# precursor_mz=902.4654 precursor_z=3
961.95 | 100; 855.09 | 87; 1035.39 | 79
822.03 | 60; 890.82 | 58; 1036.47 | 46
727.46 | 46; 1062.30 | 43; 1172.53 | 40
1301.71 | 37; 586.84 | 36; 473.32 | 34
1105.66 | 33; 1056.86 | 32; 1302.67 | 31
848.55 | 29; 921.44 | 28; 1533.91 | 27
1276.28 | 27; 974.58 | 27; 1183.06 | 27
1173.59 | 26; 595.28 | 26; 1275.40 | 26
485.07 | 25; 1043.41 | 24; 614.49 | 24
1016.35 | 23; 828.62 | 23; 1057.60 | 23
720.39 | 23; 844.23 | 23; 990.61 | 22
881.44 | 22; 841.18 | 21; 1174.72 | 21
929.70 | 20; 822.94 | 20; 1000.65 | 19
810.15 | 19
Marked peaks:
mz,ion
595.28,y5
921.44,y7 +YY
1035.39,y8 +N
1172.53,y9 +H
586.84,y9^2+
1301.71,y10 +E
614.49,b4
727.46,b5 +I
828.62,b6 +T
929.70,b7 +T
1533.91,b13
974.58,b16^2+ +HNY
1105.66,b18^2+ +YV
473.32,a3
1036.47,y8 isotope
1173.59,y9 isotope
1302.67,y10 isotope
Likeliest peptide: [TMT6plex]-ITGIITTGSTMVEHNYYVSAYR (99%)
Chemical formula: C118[13C]4H190N29[15N]O37S | Precursor mass error: +0.4 ppm | Matched intensity: 43% | From protein: Discoidin, CUB and LCCL domain-containing protein 2 (DCBLD2, Q96PD2) | Location: 361-382 | Species: Homo sapiens

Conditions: Derived from Homo sapiens. Cleaved with trypsin. MS2 spectra: CID, acquired on Orbitrap Fusion. Fragments were measured at unit resolution, so match them within 0.5 m/z.